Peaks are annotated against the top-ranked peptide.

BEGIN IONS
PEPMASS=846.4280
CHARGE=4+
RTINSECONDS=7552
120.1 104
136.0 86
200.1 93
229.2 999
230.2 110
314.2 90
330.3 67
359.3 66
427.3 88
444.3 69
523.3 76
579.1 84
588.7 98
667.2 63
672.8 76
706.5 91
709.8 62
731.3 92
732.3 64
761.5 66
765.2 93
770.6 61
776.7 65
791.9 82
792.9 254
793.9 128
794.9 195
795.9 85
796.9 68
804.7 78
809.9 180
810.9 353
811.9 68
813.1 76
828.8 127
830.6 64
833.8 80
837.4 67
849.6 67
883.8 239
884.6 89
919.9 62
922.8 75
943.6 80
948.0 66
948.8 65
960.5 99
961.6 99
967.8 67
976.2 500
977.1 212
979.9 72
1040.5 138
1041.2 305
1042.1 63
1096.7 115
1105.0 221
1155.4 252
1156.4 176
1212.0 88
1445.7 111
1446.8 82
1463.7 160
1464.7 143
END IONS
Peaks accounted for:
ion	m/z
y4	444.3
y6 +FD	706.5
y17++	948.0
y18++ +G	976.2
y19++ +E	1041.2
y21++ +TQ	1155.4
y22++ +L	1212.0
b2 +AQ	200.1
b3 +N	314.2
b8	960.5
b8-NH3	943.6
b4 or y4-NH3	427.3
y13++ or y20-H2O+++	731.3
y20++ or y29+++	1105.0
immonium F	120.1
immonium Y	136.0
Peptide: AQNLYQELLTQEGQASFQGLKDN(deam)VFDGLVR - 60%; alternatively AQNLYQELLTQEGQASFQ(deam)GLKDNVFDGLVR - 25%; alternatively AQNLYQELLTQEGQ(deam)ASFQGLKDNVFDGLVR - 5%
These differ only in where the modification sits.
Protein: Apolipoprotein B-100 (APOB, P04114)
Position in protein: 4148-4177
Taxon: Homo sapiens
Observed mass: 3381.683 Da

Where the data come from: Taxonomy: Homo sapiens. Conditions of this sample: material: neuron-derived exosomes from blood plasma; clinical group: Parkinson disease; extract: L1CAM immunocapture, S-trap tryptic digest. Proteolysis: trypsin. The instrument was Orbitrap Fusion, and the fragmentation method was HCD. Fragment masses are of low resolution, good to about 0.5 m/z.